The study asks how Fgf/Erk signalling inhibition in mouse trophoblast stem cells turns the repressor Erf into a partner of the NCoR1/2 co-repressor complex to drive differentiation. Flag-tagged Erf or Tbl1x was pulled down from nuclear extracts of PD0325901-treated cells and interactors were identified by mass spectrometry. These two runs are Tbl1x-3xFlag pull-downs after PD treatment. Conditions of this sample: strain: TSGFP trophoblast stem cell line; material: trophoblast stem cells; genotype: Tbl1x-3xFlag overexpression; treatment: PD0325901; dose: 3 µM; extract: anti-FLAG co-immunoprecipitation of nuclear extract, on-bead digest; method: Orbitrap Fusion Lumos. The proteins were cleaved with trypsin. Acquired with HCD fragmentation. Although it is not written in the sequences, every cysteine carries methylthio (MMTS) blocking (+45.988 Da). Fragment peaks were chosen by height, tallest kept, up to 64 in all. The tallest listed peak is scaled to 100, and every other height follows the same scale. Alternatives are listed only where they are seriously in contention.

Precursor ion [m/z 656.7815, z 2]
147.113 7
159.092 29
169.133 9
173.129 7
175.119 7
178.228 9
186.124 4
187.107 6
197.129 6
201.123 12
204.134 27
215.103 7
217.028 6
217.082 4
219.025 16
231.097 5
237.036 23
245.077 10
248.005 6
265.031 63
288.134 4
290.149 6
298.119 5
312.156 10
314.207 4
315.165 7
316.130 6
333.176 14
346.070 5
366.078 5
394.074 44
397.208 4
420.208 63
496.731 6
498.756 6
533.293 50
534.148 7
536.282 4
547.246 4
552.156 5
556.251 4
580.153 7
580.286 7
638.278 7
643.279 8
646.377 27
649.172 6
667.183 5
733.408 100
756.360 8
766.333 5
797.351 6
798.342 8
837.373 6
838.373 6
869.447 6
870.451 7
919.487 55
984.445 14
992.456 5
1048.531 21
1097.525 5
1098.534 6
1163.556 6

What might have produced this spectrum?
CDEWSIISEGK
Certainty: 99%

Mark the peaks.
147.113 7 y1+
159.092 29 imm. W
169.133 9 ?
173.129 7 SI-CO internal
175.119 7 ?
178.228 9 ?
186.124 4 y2-H2O+
187.107 6 y2-NH3+
197.129 6 ?
201.123 12 SI internal
204.134 27 y2+
215.103 7 ?
217.028 6 ?
217.082 4 SE internal
219.025 16 ?
231.097 5 ?
237.036 23 a2+
245.077 10 DE internal
248.005 6 ?
265.031 63 b2+
288.134 4 EW-CO internal
290.149 6 ?
298.119 5 EW-H2O internal
312.156 10 ?
314.207 4 SII internal
315.165 7 y3-H2O+
316.130 6 EW internal
333.176 14 y3+
346.070 5 ?
366.078 5 a3+
394.074 44 b3+
397.208 4 ?
420.208 63 y4+
496.731 6 ?
498.756 6 ?
533.293 50 y5+
534.148 7 ?
536.282 4 ?
547.246 4 ?
552.156 5 a4+
556.251 4 ?
580.153 7 b4+
580.286 7 ?
638.278 7 ?
643.279 8 ?
646.377 27 y6+
649.172 6 b5-H2O+
667.183 5 b5+
733.408 100 y7+
756.360 8 ?
766.333 5 ?
797.351 6 ?
798.342 8 ?
837.373 6 ?
838.373 6 ?
869.447 6 ?
870.451 7 ?
919.487 55 y8+
984.445 14 ?
992.456 5 ?
1048.531 21 y9+
1097.525 5 ?
1098.534 6 ?
1163.556 6 y10+

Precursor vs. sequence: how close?
The expected m/z is 656.7810, making the error +0.7 ppm.

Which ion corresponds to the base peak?
Identity of m/z 733.408: y7+ - the last 7 residues (SIISEGK), charge 1+.

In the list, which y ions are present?
y1, y2, y3, y4, y5, y6, y7, y8, y9 and y10.